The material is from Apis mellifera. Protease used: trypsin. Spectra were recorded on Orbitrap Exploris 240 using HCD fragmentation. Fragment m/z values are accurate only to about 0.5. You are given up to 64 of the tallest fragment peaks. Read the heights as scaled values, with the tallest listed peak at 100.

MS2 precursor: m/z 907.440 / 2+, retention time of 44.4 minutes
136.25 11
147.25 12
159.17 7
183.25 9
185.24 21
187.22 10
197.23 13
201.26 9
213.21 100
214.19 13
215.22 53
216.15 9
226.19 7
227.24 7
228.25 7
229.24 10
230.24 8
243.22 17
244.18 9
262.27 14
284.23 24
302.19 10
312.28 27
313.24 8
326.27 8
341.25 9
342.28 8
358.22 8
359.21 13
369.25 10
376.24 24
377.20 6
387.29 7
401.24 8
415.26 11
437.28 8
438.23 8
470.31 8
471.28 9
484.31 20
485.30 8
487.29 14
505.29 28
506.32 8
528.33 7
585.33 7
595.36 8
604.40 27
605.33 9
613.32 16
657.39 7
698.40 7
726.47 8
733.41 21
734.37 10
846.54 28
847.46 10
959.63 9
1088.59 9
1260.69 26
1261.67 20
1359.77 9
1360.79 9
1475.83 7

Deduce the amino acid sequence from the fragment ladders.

The precursor ion at m/z 907.440 carries charge 2+, so its neutral mass is 1812.865 Da.

y-ion series, C-terminus onward, starting at 19.018 (water plus a proton):
y1 147.25: +128.23 = K/Q
y2 262.27: +115.02 = D
y3 376.24: +113.97 = N
y4 505.29: +129.05 = E
y5 604.40: +99.11 = V
y6 733.41: +129.01 = E
y7 846.54: +113.13 = L/I
y8 959.63: +113.09 = L/I
y9 1088.59: +128.96 = E
y11 1260.69: +172.10 = tentatively A + T, or D + G, order unknown
y12 1359.77: +99.08 = V
The whole peptide (MH+) lies 454.10 above the last y ion, matching an unassigned stretch

The b ions, taken from the N-terminus, build up from a proton (1.007):
b2 243.22: +242.21 = tentatively E + L/I, or K/Q + N, order unknown
b 726.47: +483.25 = an unassigned stretch

Joining the ladders at b 243.22 and y 1359.77: 211.89 = tentatively D + P, or L/I + V, order unknown

Result: {242.21}{211.89}V{172.10}ELLEVEND(K/Q), incomplete where a mass is shown. L stands for leucine or isoleucine, which have the same mass.

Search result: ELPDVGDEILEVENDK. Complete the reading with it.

- EL: calculated 242.127, observed 242.21
- PD: calculated 212.080, observed 211.89
- GD: calculated 172.048, observed 172.10
Its calculated mass is 1812.863 Da, and the precursor gives 1812.865.

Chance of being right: 0.99
Fragment annotation: y1 147.25, y2 262.27, y3 376.24, y4 505.29, y5 604.40, y6 733.41, y7 846.54, y8 959.63, y9 1088.59, y11 1260.69, y12 1359.77, b2 243.22, b7 726.47, y3-H2O 358.22, y3-NH3 359.21, y4-H2O 487.29, b2-NH3 226.19, b4-H2O 437.28, b4-NH3 438.23, a2 215.22, a3 312.28, a7 698.40, y3 iso1 377.20, y4 iso1 506.32, y5 iso1 605.33, y6 iso1 734.37, y7 iso1 847.46, y11 iso1 1261.67, y12 iso1 1360.79